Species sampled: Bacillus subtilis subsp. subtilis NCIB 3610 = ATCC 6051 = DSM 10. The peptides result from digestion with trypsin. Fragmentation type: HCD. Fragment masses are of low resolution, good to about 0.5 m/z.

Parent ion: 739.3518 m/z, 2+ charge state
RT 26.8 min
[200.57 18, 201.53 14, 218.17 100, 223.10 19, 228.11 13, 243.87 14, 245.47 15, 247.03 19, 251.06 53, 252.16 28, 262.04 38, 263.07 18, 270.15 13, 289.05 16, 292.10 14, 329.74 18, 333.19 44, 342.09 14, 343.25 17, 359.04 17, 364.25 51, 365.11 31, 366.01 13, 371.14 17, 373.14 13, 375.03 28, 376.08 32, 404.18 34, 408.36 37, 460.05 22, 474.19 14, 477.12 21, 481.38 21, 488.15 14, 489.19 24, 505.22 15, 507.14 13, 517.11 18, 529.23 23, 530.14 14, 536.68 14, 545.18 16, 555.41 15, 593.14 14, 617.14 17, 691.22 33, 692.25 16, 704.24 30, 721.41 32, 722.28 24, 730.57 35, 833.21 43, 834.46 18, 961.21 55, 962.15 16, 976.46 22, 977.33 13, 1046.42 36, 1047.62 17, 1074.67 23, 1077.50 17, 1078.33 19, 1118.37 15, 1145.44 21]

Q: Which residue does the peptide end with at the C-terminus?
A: K (lysine).

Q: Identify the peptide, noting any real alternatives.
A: [Gln->pyro-Glu]-QYRDASEQLADAK, probability 99%

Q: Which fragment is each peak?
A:
mz,ion
218.17,y(2)
247.03,a(2)
333.19,y(3)
404.18,y(4)
529.23,b(4)-NH3
617.14,b(5)
704.24,b(6)
730.57,precursor-H2O^2+
833.21,b(7)
1145.44,b(10)

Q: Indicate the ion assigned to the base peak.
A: m/z 218.17 represents y(2), namely the last 2 residues (AK), charge 1+.